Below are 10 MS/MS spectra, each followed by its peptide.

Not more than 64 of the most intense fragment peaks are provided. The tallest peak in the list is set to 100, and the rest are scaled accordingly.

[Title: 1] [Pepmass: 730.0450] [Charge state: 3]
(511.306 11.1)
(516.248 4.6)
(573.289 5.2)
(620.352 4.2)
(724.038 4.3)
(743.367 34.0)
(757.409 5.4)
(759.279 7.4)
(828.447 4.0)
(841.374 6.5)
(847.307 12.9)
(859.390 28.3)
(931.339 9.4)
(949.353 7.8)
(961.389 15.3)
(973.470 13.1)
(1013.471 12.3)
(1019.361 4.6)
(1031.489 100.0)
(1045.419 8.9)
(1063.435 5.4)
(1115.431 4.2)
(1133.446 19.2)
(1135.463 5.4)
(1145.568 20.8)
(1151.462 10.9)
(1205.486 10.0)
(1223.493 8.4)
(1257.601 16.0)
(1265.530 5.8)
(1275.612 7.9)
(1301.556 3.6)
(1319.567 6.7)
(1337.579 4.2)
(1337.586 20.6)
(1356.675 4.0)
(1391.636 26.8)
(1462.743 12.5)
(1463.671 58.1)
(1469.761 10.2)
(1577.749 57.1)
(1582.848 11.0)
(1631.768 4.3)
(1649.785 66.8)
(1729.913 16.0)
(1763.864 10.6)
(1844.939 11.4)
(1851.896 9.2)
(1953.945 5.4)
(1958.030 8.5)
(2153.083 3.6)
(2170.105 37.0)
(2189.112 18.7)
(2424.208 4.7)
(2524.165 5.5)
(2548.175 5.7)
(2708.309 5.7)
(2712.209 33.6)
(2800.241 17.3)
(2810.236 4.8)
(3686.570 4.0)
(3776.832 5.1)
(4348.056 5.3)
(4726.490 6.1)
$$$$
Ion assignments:
620.352	y(5)
757.409	y(6) +H
828.447	y(7) +A
1356.675	y(11)
1469.761	y(12) +L
1582.848	y(13) +L
1729.913	y(14) +F
1844.939	y(15) +D
1958.030	y(16) +I
724.038	p-H2O+++
Call: ETIDFLLNREEAHNALFR
Reliability: strong
Modified residues: none
Elemental formula: C97H150N28O30
Matched intensity: 9%
Measured neutral mass: 2187.113 Da

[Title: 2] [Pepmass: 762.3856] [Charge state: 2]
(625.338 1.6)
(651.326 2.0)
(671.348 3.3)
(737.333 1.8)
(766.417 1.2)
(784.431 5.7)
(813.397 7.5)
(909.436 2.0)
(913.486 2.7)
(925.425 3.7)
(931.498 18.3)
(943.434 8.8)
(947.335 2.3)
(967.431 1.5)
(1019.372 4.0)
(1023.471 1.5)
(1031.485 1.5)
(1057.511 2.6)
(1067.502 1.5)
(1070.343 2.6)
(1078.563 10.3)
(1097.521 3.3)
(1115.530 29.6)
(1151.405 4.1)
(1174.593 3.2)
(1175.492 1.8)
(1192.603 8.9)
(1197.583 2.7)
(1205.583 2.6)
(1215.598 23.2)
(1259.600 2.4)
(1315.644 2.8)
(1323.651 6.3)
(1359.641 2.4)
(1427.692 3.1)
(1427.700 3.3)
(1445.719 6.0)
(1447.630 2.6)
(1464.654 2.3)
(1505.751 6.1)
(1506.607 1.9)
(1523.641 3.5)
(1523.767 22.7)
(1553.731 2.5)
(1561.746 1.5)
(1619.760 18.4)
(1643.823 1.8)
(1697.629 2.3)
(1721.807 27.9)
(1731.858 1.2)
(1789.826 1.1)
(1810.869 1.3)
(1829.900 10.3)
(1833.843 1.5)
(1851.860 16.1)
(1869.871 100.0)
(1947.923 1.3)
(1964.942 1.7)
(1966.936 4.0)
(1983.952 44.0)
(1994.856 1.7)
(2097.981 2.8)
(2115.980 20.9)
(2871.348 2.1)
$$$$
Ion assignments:
671.348	y(6)
784.431	y(7) +L
931.498	y(8) +F
1078.563	y(9) +F
1192.603	y(10) +N
1323.651	y(11) +M
1205.583	b(10)
766.417	y(7)-H2O
913.486	y(8)-H2O
1174.593	y(10)-H2O
1359.641	b(12)-H2O
1523.767	p
Call: SLMNFFLNTHTAK
Reliability: strong
Modified residues: none
Elemental formula: C69H106N18O19S
Matched intensity: 18%
Measured neutral mass: 1522.757 Da

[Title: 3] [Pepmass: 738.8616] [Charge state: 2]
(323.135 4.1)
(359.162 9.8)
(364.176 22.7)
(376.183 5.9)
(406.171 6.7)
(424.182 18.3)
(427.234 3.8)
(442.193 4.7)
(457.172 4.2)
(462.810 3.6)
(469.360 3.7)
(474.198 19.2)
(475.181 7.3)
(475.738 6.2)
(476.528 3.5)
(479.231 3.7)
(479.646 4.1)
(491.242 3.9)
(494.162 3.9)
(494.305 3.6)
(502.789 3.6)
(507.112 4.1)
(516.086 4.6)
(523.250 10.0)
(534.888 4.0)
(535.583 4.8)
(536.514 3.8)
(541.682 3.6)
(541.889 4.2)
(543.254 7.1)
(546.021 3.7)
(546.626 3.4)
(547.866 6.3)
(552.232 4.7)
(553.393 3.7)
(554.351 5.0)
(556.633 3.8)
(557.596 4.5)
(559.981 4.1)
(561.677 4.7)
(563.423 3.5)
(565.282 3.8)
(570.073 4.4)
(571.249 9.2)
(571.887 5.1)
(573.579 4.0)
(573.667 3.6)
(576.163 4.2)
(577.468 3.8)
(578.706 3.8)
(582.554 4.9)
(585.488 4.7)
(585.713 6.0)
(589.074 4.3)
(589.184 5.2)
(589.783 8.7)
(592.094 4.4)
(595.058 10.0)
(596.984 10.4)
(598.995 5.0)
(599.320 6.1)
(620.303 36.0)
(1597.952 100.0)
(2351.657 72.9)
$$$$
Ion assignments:
376.183	y(3) +NDK
523.250	y(4) +F
620.303	y(5) +P
359.162	b(4)
442.193	b(5)-H2O
Call: ETGATFLHPFNDK
Reliability: strong
Modified residues: none
Elemental formula: C67H97N17O21
Matched intensity: 12%
Measured neutral mass: 1475.709 Da

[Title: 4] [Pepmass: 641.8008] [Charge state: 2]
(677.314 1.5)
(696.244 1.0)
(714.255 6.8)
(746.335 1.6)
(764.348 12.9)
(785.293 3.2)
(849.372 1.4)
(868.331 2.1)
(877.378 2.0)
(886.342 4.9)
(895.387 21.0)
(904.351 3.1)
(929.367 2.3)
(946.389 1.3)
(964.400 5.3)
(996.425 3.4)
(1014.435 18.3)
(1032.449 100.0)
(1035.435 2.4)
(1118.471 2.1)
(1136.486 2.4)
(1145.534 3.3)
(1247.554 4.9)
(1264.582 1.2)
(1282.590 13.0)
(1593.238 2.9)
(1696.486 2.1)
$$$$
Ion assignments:
677.314	y(6)
764.348	y(7) +S
895.387	y(8) +M
1032.449	y(9) +H
1145.534	y(10) +I
849.372	b(7)
964.400	b(8) +D
1035.435	b(9) +A
1136.486	b(10) +T
746.335	y(7)-H2O
877.378	y(8)-H2O
1014.435	y(9)-H2O
946.389	b(8)-H2O
1118.471	b(10)-H2O
1282.590	p
Call: HIHMSNEDATK
Reliability: very strong
Modified residues: none
Elemental formula: C52H83N17O19S
Matched intensity: 83%
Measured neutral mass: 1281.587 Da

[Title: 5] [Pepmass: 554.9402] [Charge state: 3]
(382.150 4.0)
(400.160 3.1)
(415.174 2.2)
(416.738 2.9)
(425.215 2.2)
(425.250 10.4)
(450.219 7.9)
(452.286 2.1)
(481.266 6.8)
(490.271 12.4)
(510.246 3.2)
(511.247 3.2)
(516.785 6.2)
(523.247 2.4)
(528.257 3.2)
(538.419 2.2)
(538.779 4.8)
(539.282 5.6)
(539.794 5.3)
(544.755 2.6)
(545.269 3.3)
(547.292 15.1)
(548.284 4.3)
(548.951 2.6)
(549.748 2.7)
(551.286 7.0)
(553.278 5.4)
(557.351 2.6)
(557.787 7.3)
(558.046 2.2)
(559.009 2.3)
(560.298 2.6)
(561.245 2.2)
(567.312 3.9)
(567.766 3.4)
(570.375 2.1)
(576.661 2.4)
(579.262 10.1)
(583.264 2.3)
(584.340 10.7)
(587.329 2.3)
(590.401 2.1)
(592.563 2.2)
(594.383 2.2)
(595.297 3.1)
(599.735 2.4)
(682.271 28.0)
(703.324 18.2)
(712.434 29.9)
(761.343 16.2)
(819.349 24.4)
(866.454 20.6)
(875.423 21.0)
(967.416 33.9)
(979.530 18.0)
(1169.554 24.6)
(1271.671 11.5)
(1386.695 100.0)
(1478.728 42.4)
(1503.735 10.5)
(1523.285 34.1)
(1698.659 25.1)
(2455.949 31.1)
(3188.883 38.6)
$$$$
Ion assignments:
551.286	y(11)++
1271.671	y(13) +AV
1386.695	y(14) +D
761.343	b(8)
Call: FEDAVAAGNREDAVAK
Reliability: strong
Modified residues: none
Elemental formula: C70H111N21O26
Matched intensity: 18%
Measured neutral mass: 1661.799 Da

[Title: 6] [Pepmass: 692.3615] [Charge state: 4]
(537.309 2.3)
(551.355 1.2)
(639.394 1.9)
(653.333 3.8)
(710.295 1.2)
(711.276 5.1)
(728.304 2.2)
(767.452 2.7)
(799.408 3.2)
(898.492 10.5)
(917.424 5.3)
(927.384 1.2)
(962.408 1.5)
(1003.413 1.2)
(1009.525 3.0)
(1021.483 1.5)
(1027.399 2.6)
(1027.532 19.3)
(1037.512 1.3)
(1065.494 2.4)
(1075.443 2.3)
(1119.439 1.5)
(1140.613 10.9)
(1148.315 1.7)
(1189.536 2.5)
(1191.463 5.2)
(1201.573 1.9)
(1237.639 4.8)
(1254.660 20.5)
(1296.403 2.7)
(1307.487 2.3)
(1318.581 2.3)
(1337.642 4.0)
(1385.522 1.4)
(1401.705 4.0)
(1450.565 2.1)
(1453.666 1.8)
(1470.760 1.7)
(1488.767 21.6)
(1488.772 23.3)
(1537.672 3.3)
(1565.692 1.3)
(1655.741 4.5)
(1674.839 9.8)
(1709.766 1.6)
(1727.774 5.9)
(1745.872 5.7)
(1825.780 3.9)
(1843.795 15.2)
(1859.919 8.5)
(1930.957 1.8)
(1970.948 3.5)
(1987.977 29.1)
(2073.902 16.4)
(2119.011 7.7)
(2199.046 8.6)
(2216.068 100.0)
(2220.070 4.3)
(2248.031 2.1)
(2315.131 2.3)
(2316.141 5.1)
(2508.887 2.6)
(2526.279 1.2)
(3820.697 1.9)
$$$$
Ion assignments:
639.394	y(5)
767.452	y(6) +Q
898.492	y(7) +M
1027.532	y(8) +E
1140.613	y(9) +I
1254.660	y(10) +N
1488.772	y(12) +PH
1674.839	y(14) +GE
1745.872	y(15) +A
1859.919	y(16) +N
1930.957	y(17) +A
1987.977	y(18) +G
2119.011	y(19) +M
2216.068	y(20) +P
2315.131	y(21) +V
551.355	b(6)
1009.525	y(8)-H2O
1237.639	y(10)-NH3
1470.760	y(12)-H2O
1970.948	y(18)-NH3
2199.046	y(20)-NH3
2316.141	y(21) M+1
Call: AVAPLVPMGANAGEPHNIEMQTHILR
Reliability: very strong
Modified residues: none
Elemental formula: C120H196N36O35S2
Matched intensity: 64%
Measured neutral mass: 2765.417 Da

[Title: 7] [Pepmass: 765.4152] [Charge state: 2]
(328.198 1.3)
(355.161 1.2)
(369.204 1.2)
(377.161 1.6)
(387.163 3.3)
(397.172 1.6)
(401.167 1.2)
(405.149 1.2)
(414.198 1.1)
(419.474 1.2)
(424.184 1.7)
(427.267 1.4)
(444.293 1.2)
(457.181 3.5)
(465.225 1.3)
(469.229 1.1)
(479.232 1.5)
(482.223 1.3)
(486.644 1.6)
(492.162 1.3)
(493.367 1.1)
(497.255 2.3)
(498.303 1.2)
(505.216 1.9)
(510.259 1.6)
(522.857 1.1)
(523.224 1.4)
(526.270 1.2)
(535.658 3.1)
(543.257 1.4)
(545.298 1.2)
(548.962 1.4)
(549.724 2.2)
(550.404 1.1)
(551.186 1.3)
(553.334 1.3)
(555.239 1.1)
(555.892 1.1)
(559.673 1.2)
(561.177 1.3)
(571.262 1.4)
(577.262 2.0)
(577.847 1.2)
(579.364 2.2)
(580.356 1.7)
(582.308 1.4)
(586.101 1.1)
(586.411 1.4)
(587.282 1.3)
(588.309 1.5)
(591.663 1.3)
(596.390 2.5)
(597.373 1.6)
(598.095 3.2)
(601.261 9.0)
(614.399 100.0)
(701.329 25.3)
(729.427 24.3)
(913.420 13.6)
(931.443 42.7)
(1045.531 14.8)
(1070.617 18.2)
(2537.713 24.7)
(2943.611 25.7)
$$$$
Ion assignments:
444.293	y(4)
614.399	y(6) +GL
729.427	y(7) +D
1070.617	y(10) +LID
328.198	y(3)-NH3
427.267	y(4)-NH3
597.373	y(6)-NH3
401.167	int(IDDG)
Call: SGDSILIDDGLVGLR
Reliability: strong
Modified residues: none
Elemental formula: C65H112N18O24
Matched intensity: 39%
Measured neutral mass: 1528.816 Da

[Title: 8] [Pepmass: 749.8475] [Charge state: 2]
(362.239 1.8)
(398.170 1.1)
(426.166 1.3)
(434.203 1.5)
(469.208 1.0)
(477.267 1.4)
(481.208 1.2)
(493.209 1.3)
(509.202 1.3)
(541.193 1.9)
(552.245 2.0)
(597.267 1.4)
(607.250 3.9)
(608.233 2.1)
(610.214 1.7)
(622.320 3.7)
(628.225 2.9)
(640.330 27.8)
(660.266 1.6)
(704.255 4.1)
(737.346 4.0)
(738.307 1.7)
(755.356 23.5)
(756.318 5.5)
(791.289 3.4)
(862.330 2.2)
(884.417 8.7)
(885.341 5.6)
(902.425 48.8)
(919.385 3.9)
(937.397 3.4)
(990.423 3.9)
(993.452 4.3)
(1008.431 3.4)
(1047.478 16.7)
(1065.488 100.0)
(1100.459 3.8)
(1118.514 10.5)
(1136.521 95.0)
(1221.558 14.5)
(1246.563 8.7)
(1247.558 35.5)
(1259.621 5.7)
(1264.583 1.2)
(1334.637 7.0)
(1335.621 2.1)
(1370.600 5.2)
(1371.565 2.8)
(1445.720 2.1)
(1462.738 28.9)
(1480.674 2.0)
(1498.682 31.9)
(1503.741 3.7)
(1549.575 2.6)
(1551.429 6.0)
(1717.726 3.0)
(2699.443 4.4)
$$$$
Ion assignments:
362.239	y(3) +SKK
477.267	y(4) +D
640.330	y(5) +Y
755.356	y(6) +D
902.425	y(7) +F
1065.488	y(8) +Y
1136.521	y(9) +A
1264.583	y(10) +Q
1335.621	y(11) +A
434.203	b(4)
597.267	b(5) +Y
622.320	y(5)-H2O
737.346	y(6)-H2O
884.417	y(7)-H2O
1047.478	y(8)-H2O
1118.514	y(9)-H2O
1246.563	y(10)-H2O
1247.558	y(10)-NH3
1498.682	p
426.166	int(YFD)
541.193	int(FDYD)
Call: YAQAYFDYDSKK
Reliability: very strong
Modified residues: none
Elemental formula: C70H95N15O22
Matched intensity: 74%
Measured neutral mass: 1497.680 Da

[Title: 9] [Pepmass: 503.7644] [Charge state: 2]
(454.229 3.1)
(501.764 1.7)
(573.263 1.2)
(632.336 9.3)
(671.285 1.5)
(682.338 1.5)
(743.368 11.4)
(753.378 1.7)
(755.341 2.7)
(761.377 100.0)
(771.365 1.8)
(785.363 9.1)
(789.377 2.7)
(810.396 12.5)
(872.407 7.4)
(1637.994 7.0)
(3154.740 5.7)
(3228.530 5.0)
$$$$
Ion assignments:
682.338	y(6)
753.378	y(7) +A
810.396	y(8) +G
454.229	y(9)++ +P
789.377	b(8)
771.365	b(8)-H2O
761.377	a(8)
Call: VPGATYAEAK
Reliability: strong
Modified residues: none
Elemental formula: C45H71N11O15
Matched intensity: 67%
Measured neutral mass: 1005.514 Da

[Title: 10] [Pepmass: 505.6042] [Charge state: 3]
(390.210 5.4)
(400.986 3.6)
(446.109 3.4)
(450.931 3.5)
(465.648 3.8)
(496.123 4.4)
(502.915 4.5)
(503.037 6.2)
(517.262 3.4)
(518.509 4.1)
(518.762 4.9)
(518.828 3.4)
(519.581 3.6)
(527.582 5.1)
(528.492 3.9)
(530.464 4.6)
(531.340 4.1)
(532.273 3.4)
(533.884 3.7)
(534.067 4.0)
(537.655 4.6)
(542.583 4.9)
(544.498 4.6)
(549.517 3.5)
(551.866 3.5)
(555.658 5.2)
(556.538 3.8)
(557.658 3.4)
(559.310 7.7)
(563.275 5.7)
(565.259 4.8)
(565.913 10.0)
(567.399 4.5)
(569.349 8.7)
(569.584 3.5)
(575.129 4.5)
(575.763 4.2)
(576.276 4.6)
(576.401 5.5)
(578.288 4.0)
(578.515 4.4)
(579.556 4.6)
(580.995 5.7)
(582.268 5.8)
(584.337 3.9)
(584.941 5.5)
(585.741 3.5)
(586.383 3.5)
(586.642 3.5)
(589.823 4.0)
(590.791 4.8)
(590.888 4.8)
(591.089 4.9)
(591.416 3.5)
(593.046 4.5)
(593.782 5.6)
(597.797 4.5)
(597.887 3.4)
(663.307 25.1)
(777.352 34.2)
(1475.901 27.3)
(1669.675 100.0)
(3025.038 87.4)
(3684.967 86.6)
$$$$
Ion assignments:
390.210	y(4)
576.276	y(6) +AD
663.307	y(7) +S
777.352	y(8) +N
589.823	b(12)-H2O++
Call: TNAKPIINSADAGSR
Reliability: strong
Modified residues: none
Elemental formula: C62H107N21O23
Matched intensity: 12%
Measured neutral mass: 1513.791 Da

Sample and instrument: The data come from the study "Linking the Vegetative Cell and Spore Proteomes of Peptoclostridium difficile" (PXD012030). The sample under study is from Clostridioides difficile 630. Sample conditions: strain: 630; method: 15N metabolic labelling; ZIC-HILIC fractionation; nanoLC FT-ICR MS/MS. Enzymatic digestion was performed using trypsin.